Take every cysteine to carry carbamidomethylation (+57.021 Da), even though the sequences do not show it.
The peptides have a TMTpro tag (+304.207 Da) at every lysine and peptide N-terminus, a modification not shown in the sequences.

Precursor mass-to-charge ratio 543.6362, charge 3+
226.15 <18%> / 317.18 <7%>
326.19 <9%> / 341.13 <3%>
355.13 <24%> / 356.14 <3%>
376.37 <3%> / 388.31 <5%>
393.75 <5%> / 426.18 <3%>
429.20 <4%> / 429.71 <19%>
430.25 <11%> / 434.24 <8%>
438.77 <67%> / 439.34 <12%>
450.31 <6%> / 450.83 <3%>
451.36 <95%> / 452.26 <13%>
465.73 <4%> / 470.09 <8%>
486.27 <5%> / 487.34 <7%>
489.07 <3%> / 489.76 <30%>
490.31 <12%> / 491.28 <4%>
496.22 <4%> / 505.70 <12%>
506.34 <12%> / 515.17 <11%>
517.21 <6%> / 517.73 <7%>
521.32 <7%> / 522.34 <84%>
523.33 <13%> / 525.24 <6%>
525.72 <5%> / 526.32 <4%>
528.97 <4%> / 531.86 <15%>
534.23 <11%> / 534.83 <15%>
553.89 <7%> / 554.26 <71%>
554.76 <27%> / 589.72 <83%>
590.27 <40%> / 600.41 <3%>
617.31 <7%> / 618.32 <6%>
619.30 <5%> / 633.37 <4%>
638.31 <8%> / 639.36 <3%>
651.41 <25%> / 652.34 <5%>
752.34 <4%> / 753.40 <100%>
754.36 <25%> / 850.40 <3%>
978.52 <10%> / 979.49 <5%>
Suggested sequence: WFDPQEAK (confidence 99%)
Mods: only the fixed ones | Formula: C64[13C]14H115N13[15N]4O20 | Error: +0.8 ppm | Explained intensity: 65% | Cleavages seen: 6 of 7
Ion assignments:
226.15	y1++
326.19	y3++
434.24	y1-NH3
438.77	y5++
451.36	y1
452.26	y1 M+1
489.76	b5++
496.22	y6++
522.34	y2
523.33	y2 M+1
554.26	b6++
589.72	b7++
633.37	y3-H2O
638.31	b2
639.36	b2 M+1
651.41	y3
652.34	y3 M+1
753.40	b3
754.36	b3 M+1
850.40	b4
978.52	b5
979.49	b5 M+1

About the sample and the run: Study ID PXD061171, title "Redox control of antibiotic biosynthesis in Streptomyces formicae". Taxonomy: Streptomyces formicae. The sample: material: whole-cell biomass; medium: SFM agar; time: 5 days growth. Proteolytic enzyme: trypsin. Recorded with CID fragmentation (instrument: Orbitrap Eclipse). Fragments were measured at unit resolution, so match them within 0.5 m/z.